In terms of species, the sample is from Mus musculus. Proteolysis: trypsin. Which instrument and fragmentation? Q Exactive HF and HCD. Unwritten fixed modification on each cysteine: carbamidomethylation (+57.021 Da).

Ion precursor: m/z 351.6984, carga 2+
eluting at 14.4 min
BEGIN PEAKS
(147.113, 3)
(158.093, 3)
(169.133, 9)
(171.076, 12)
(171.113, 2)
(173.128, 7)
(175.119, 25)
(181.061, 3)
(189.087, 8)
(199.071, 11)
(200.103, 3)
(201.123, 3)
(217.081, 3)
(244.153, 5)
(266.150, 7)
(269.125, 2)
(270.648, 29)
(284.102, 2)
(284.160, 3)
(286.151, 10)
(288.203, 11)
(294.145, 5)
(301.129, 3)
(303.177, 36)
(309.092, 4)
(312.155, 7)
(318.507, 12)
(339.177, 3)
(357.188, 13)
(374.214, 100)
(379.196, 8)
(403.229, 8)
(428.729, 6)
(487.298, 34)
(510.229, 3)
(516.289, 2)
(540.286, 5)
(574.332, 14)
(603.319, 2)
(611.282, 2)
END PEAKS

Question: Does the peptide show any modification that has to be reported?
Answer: None to report.

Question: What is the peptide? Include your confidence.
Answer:
- VSVGGQR, fairly high, 95%

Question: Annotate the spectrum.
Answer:
| m/z | ion |
|---|---|
| 303.177 | y2 |
| 175.119 | y1 |
| 286.151 | y2-NH3 |
| 158.093 | y1-NH3 |
| 603.319 | y6 |
| 516.289 | y5 |

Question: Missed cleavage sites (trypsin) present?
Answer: Zero missed sites.

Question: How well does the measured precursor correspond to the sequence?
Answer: The theoretical m/z is 351.6983, which gives an error of +0.3 ppm.